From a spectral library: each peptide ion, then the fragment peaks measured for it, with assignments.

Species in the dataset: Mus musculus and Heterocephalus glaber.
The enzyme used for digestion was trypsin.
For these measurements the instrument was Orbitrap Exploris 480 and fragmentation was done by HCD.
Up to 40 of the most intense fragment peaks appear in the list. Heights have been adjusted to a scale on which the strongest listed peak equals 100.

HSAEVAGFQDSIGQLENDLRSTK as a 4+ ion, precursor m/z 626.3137
110.071 : 10 (imm(H))
120.081 : 69 (imm(F))
129.103 : 19 (y1-H2O)
155.082 : 14
173.129 : 11
191.085 : 37
219.080 : 33
227.944 : 100
341.145 : 10
425.179 : 13 (b4)
505.254 : 15
524.244 : 27 (b5)
595.286 : 15 (b6)
604.379 : 11 (y5)
604.652 : 26
618.337 : 20
630.831 : 29 (y11++)
652.304 : 54 (b7)
687.374 : 15 (y12++)
712.889 : 12
715.374 : 16
721.393 : 78
730.888 : 24 (y13++)
747.379 : 40
755.051 : 11
778.910 : 20
779.901 : 11 (y14-NH3++)
788.407 : 35 (y14++)
796.913 : 13
799.374 : 15 (b8)
829.434 : 21
843.929 : 20 (y15-NH3++)
864.954 : 14
869.932 : 11
875.476 : 42
962.485 : 16 (y8)
988.551 : 29
989.567 : 21
1075.571 : 18 (y9)
1260.669 : 14 (y11)
Chance of being right: 99%

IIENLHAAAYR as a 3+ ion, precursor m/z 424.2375
110.071 : 31 (imm(H))
129.103 : 11
136.076 : 30 (imm(Y))
147.114 : 10
175.119 : 14 (y1)
199.181 : 40 (a2)
201.087 : 6
204.135 : 40
215.139 : 7 (int(IE-CO))
226.083 : 9 (int(EN-H2O))
227.937 : 61
243.135 : 11 (int(IE))
244.094 : 22 (int(EN))
249.159 : 9
317.219 : 22
344.682 : 40 (y6++)
357.176 : 21 (int(IEN))
401.221 : 12 (y7++)
405.181 : 14
409.219 : 8 (y3)
431.201 : 7
458.242 : 10 (y8++)
476.221 : 9
480.260 : 33 (y4)
481.272 : 13
513.758 : 24 (y9-H2O++)
518.262 : 7
519.272 : 6
520.259 : 7
522.761 : 24 (y9++)
523.272 : 11
551.295 : 100 (y5)
552.306 : 34
579.311 : 13 (y10++)
662.353 : 8
680.361 : 7
681.367 : 11
688.352 : 75 (y6)
801.446 : 9 (y7)
915.485 : 17 (y8)
Chance of being right: 99%

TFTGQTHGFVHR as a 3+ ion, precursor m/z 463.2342
110.072 : 17 (imm(H))
120.081 : 31 (imm(F))
129.104 : 12
147.113 : 20
164.736 : 9
175.119 : 26 (y1)
176.105 : 8
199.666 : 10
201.124 : 11
221.128 : 100 (a2)
227.927 : 39
227.960 : 42
234.144 : 26
235.148 : 27
249.123 : 15 (b2)
272.319 : 10
312.178 : 8 (y2)
348.233 : 14
376.703 : 17 (y6++)
411.247 : 11 (y3)
470.257 : 8
482.743 : 9 (y8-NH3++)
497.240 : 10
519.769 : 10 (y9++)
520.266 : 12
561.782 : 12 (y10-NH3++)
570.291 : 47 (y10++)
586.771 : 13
615.341 : 57 (y5)
752.396 : 32 (y6)
853.441 : 23 (y7)
1066.424 : 8
Chance of being right: 99%